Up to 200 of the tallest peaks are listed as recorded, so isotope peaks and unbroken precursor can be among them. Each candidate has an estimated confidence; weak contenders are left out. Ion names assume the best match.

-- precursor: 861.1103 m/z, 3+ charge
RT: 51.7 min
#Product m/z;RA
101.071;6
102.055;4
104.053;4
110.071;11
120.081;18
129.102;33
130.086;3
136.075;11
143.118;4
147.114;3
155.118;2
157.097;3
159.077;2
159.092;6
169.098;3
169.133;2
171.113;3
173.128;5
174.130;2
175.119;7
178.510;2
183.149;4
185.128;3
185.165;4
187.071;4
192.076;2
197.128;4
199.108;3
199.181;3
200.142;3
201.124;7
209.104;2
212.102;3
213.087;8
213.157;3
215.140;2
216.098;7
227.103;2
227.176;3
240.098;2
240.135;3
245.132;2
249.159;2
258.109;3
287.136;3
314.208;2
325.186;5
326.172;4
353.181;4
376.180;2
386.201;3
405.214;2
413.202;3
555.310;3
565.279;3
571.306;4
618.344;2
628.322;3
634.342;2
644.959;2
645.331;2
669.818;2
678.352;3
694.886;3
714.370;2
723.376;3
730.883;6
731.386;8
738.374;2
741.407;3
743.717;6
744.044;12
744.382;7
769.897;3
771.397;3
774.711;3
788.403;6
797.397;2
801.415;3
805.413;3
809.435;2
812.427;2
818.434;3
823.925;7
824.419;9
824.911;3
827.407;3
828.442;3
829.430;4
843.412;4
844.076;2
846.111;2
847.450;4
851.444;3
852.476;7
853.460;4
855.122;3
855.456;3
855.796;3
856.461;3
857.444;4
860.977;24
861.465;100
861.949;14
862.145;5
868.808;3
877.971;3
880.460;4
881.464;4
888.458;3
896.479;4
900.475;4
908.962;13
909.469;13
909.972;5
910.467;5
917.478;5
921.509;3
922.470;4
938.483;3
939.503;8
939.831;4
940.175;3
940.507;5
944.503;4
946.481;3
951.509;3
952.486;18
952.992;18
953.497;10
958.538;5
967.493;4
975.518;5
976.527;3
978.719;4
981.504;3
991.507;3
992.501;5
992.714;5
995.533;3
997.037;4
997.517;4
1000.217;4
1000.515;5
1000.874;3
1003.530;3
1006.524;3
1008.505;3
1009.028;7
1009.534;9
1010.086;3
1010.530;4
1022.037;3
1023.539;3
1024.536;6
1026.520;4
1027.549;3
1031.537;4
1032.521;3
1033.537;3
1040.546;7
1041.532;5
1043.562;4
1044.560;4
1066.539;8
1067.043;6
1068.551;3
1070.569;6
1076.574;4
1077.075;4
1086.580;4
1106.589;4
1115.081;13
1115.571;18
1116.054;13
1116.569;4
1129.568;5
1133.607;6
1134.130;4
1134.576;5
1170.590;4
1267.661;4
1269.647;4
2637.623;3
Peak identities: 175.119 y1 +R; 730.883 y13++; 788.403 y14++ +D; 823.925 y15++ +A; 880.460 y16++ +L; 908.962 y17++ +G; 952.486 y18++ +S; 1009.028 y19++ +L; 1066.539 y20++ +D; 1115.081 y21++ +P; 743.717 y21+++; 240.098 b2 +[-17.0265]-QQ; 353.181 b3 +I; 678.352 b6 +PDL; 1006.524 b10; 1000.515 y19-NH3++; 917.478 b9-H2O; 212.102 a2; 325.186 a3; 326.172 internal IPD; 413.202 internal PDLS; 101.071 immonium Q; 120.081 immonium F; 159.092 immonium W; 731.386 y13++ isotope; 824.419 y15++ isotope; 909.469 y17++ isotope; 909.972 y17++ 2nd isotope; 910.467 y17++ 3rd isotope; 952.992 y18++ isotope; 953.497 y18++ 2nd isotope; 1009.534 y19++ isotope; 1067.043 y20++ isotope
ID: [-17.0265]-QQIPDLSGLADFQFGPAWARPGAR - high
PTMs: cyclisation to pyroglutamate on the N-terminus
Elemental formula: C118H173N33O33
Precursor mass error: +8.4 ppm
Cleavages seen: 11 of 23
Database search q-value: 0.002
Taxon: Akkermansia muciniphila
Residues whose order the peaks leave open: Q1-Q2, F12-A23

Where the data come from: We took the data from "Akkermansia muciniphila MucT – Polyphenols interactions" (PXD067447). organism=Akkermansia muciniphila ATCC BAA-835. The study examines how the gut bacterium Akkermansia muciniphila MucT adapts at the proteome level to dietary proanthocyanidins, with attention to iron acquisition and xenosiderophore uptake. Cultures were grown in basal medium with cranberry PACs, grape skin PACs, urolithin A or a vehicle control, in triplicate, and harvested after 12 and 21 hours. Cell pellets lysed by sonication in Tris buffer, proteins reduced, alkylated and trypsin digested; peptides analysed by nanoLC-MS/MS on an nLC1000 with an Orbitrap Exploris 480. Conditions of this sample: strain: MucT (ATCC BAA-835); material: cells; medium: basal medium; treatment: vehicle control; time: 21 h. Proteins were cut into peptides with trypsin. Precursors were fragmented using HCD; instrument: Orbitrap Exploris 480.